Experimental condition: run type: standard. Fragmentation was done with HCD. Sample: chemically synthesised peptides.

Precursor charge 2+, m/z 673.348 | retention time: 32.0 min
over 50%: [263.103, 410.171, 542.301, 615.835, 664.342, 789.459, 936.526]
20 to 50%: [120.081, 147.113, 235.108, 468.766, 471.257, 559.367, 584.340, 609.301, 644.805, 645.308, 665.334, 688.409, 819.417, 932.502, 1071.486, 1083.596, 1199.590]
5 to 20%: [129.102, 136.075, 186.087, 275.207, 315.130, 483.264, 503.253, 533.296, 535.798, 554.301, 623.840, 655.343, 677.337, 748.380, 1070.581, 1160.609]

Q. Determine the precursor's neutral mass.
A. 1344.681 Da, found by subtracting 1.00728 from the m/z and multiplying the difference by 2.

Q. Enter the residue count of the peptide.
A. It contains 11 residues.

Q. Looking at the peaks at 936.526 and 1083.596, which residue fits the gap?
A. gap=147.070; residue=phenylalanine (F); residue mass=147.068

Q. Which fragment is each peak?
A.
m/z 147.11: y_1
m/z 275.21: y_2
m/z 559.37: y_5
m/z 688.41: y_6
m/z 789.46: y_7
m/z 936.53: y_8
m/z 468.77: y_8^2
m/z 1083.60: y_9
m/z 542.30: y_9^2
m/z 615.84: y_10^2
m/z 263.10: b_2
m/z 410.17: b_3
m/z 1071.49: b_9
m/z 1199.59: b_10
m/z 129.10: y_1-H2O
m/z 533.30: y_9-H2O^2
m/z 235.11: a_2
m/z 664.34: parent-H2O^2
m/z 120.08: immonium F

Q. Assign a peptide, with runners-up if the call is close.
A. DFFFTEGARKK
Match confidence: almost certain, 99%
Close rivals: none close

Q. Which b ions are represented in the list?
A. b2, b3, b9 and b10.

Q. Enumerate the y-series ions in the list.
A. y1, y2, y5, y6, y7, y8, y9 and y10.

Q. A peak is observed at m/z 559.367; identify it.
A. You are looking at y_5 at m/z 559.367, which corresponds to the last 5 residues (GARKK), charge 1+.